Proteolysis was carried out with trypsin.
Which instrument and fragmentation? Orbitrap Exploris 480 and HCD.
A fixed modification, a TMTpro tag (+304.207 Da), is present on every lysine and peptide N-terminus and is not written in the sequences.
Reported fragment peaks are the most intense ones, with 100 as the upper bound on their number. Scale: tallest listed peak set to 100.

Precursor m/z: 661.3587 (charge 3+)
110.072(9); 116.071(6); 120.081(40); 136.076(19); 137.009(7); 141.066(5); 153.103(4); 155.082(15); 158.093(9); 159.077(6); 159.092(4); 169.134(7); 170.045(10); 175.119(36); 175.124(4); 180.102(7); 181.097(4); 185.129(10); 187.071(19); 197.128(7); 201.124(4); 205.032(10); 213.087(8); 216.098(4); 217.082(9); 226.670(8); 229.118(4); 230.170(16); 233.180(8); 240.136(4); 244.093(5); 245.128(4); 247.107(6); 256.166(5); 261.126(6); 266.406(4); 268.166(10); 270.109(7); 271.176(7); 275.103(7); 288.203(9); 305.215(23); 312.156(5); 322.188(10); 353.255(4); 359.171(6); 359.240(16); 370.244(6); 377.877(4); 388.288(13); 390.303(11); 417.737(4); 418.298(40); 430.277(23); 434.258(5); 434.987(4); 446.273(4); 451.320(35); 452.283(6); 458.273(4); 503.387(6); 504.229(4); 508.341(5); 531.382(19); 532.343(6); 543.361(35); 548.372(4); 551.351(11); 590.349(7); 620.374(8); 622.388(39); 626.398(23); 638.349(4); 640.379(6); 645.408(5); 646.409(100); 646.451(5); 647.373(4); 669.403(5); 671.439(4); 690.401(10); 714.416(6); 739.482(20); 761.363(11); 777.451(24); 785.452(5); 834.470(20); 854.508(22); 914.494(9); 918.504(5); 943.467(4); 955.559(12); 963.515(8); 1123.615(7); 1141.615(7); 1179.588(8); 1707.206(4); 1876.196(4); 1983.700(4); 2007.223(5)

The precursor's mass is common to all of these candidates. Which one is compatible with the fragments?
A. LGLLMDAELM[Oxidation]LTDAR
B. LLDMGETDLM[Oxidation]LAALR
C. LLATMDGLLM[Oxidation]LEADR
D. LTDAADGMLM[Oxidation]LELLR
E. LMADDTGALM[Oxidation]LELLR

B, which is LLDMGETDLM[Oxidation]LAALR.

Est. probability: 0.99
Assigned peaks:
ion	m/z
b3	646.409
b1	418.298
y1	175.119
y5	543.361
b4	777.451
whole tag	305.215
y6-64	626.398
y4	430.277
y8-64	854.508
y7-64	739.482
b5	834.470
b2	531.382
y3	359.240
y9-64	955.559
a1	390.303
y6	690.401
y2	288.203
y1-17	158.093
b8	1179.588
b6	963.515
y2-17	271.176
y11-64	1141.615
a2	503.387
LAA internal	256.166
y8	918.504